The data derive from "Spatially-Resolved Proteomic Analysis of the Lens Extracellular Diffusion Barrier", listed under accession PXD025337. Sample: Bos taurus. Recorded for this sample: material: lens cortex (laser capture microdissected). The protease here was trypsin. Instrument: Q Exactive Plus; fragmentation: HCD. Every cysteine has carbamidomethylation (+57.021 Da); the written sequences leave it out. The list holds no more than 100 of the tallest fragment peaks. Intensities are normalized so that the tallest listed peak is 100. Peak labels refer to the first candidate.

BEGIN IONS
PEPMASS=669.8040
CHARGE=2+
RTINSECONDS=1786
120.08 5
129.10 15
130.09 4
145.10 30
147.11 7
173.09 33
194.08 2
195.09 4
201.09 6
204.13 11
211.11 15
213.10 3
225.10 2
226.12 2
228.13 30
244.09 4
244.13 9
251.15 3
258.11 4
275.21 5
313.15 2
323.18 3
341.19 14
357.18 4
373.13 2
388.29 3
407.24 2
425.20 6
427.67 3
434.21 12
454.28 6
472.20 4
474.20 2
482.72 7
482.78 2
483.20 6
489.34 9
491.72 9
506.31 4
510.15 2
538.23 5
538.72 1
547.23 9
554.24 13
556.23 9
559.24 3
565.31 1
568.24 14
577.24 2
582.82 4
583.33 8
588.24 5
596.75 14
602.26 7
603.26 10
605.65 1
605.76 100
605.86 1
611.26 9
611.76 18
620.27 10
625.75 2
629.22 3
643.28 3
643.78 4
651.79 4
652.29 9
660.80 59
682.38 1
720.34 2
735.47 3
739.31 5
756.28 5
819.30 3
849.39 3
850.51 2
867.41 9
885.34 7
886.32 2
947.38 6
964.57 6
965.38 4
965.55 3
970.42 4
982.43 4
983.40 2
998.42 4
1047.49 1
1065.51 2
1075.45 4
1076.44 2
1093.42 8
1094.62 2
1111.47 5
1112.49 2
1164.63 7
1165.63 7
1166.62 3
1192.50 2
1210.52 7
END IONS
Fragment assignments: nothing assigned
Top candidate: no confident match
Measured neutral mass: 1337.593 Da